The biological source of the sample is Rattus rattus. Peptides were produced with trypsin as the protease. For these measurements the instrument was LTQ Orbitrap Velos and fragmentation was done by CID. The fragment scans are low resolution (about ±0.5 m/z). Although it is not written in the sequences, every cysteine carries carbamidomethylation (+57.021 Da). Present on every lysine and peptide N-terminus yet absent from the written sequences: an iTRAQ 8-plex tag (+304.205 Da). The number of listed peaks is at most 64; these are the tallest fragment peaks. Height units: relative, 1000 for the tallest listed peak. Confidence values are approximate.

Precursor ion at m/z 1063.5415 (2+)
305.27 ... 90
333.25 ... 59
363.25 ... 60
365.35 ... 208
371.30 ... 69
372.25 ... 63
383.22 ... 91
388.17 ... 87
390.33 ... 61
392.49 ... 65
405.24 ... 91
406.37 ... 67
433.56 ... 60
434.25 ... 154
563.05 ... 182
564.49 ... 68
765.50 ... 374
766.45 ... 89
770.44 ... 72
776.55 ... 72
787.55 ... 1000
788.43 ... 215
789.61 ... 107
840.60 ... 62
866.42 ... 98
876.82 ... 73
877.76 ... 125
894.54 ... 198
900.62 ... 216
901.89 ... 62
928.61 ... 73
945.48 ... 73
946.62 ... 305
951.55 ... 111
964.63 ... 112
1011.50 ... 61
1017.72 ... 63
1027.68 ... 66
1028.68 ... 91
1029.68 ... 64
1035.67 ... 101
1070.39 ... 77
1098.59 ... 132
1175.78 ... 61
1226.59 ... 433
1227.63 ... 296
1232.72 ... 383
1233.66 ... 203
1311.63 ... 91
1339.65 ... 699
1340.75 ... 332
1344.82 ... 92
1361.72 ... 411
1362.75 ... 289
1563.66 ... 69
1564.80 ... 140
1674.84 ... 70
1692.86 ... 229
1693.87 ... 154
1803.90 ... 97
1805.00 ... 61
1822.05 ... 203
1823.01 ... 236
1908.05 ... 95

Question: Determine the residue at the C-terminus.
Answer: R, that is, arginine.

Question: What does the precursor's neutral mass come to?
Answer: Subtract 1.00728 from the m/z and multiply the result by 2: 2125.068 Da.

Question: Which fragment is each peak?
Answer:
405.24  y3 +TER
787.55  y7
900.62  y8 +I
1028.68  y9 +Q
1175.78  y10 +F
1232.72  y11 +G
1361.72  y12 +E
1692.86  y15 +ESD
434.25  b1 +E
765.50  b4 +ESD
894.54  b5 +E
951.55  b6 +G
1098.59  b7 +F
1226.59  b8 +Q
1339.65  b9 +I
388.17  y3-NH3
770.44  y7-NH3
1011.50  y9-NH3
1344.82  y12-NH3
1674.84  y15-H2O
866.42  a5
766.45  b4 isotope
788.43  y7 isotope
1029.68  y9 isotope
1227.63  b8 isotope
1233.66  y11 isotope
1340.75  b9 isotope
1362.75  y12 isotope
1693.87  y15 isotope

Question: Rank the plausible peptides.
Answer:
* EESDEGFQIPATITER, 0.90

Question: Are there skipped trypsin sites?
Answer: None present.